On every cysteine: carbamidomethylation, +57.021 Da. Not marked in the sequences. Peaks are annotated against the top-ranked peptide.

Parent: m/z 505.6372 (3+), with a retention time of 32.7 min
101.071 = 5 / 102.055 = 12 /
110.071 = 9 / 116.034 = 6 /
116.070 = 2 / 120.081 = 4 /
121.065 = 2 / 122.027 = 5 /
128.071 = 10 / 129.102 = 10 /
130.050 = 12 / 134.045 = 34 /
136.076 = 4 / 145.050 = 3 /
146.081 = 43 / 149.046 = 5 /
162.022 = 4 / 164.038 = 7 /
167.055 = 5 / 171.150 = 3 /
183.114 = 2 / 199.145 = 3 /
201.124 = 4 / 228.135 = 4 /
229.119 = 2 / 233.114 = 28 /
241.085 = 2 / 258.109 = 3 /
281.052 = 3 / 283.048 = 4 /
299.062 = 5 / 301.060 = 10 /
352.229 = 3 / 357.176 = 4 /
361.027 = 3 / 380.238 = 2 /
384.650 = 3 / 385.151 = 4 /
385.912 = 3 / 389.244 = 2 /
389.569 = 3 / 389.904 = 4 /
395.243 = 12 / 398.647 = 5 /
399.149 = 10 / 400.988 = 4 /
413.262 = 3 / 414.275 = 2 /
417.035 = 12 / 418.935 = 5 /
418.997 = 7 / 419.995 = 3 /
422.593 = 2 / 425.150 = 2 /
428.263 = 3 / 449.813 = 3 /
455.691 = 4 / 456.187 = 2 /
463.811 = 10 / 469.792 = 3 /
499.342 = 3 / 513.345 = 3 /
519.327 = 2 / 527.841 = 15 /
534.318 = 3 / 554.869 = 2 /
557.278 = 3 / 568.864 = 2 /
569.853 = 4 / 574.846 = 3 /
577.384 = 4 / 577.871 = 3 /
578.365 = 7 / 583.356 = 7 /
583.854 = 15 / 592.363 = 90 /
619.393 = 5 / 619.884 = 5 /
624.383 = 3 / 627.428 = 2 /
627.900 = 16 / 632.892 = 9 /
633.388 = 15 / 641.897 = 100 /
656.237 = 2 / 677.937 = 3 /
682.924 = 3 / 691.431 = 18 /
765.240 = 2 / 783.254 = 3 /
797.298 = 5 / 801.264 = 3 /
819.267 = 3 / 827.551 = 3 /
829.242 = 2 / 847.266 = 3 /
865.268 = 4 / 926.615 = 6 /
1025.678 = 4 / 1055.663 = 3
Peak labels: y1 134.045 | y2 233.114 | b5 627.428 | b7 827.551 | b7++ 414.275 | b8 926.615 | b8++ 463.811 | b9++ 527.841 | b10++ 592.363 | b11++ 641.897 | b12++ 691.431 | y1-H2O 116.034 | b9-NH3++ 519.327 | b10-H2O++ 583.356 | b10-NH3++ 583.854 | b11-H2O++ 632.892 | b11-NH3++ 633.388 | b12-NH3++ 682.924 | internal-VV-CO 171.150 | internal-TV-H2O 183.114 | internal-VV 199.145 | internal-TV 201.124 | internal-VQ 228.135 | internal-EV 229.119 | internal-QE 258.109 | internal-VQE 357.176 | imm(Q) 101.071 | imm(E) 102.055
Proposed sequence: TRKIKTVVQEVVD
Match confidence: 0.99
Modified residues: none | Formula: C66H119N19O21 | Monoisotopic mass: 1513.8828 Da | Error: +4.6 ppm | Backbone bonds with an ion: 7 of 12 | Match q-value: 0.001 | Precursor neutral mass: 1513.890 Da

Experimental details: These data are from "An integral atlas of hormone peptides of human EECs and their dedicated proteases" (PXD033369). Material from Homo sapiens was analysed. No protease was used to prepare these peptides. The spectra were recorded on Orbitrap Exploris 480.